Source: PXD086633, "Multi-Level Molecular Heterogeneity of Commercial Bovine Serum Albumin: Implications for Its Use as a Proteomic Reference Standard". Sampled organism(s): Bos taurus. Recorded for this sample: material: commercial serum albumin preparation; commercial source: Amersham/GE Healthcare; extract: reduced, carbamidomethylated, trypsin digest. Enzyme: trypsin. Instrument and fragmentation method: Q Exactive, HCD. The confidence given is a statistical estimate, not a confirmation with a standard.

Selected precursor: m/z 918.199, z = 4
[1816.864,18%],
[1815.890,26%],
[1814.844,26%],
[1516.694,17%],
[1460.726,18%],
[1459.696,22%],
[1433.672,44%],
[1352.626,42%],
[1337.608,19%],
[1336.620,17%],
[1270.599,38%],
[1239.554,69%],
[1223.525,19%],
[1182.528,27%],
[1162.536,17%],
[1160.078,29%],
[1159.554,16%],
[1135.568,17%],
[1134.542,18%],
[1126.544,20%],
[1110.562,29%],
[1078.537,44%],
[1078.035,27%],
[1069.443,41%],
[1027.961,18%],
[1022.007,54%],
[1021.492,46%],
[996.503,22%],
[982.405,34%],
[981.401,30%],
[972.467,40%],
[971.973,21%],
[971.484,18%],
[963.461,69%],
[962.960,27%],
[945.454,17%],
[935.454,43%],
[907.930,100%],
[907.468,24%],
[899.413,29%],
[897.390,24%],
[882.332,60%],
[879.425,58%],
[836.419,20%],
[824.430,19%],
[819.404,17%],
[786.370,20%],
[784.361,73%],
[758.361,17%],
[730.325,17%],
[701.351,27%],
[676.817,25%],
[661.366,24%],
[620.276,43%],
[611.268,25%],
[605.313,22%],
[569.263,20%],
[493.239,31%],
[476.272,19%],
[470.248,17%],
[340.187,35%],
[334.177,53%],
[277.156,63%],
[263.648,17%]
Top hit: SLGPHSC[Carbamidomethyl]SAN[Deamidated]GLGLYLVQGPNLYC[Carbamidomethyl]YKDVEELSK (0.90)
PTMs: carbamidomethylation on C7, deamidation on N10 and carbamidomethylation on C24
Chemical formula: C161H249N41O53S2
Theoretical neutral mass: 3668.7491 Da
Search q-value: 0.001
Protein match: Hemopexin (HPX, Q3SZV7)
Location: 405-437
Measured neutral mass: 3668.767 Da
Order taken from the database: S1-A9, N10-G11, P20-L22, Y25-K26, D27-V28, E30-K33
Marked peaks: 476.272: y4, 605.313: y5, 819.404: y7, 1110.562: y9, 1270.599: y10, 1433.672: y11, 879.425: y14++, 1814.844: y15, 907.930: y15++, 971.973: y16++, 1021.492: y17++, 1078.035: y18++, 1159.554: y19++, 897.390: b9, 1069.443: b11, 1182.528: b12, 1239.554: b13, 620.276: b13++, 1352.626: b14, 676.817: b14++, 758.361: b15++, 899.413: y15-NH3++, 962.960: y16-H2O++, 963.461: y16-NH3++, 611.268: b13-H2O++, 996.503: b20-H2O++, 277.156: internal LY, 334.177: internal GLY, 972.467: y16++ iso1, 1078.537: y18++ iso1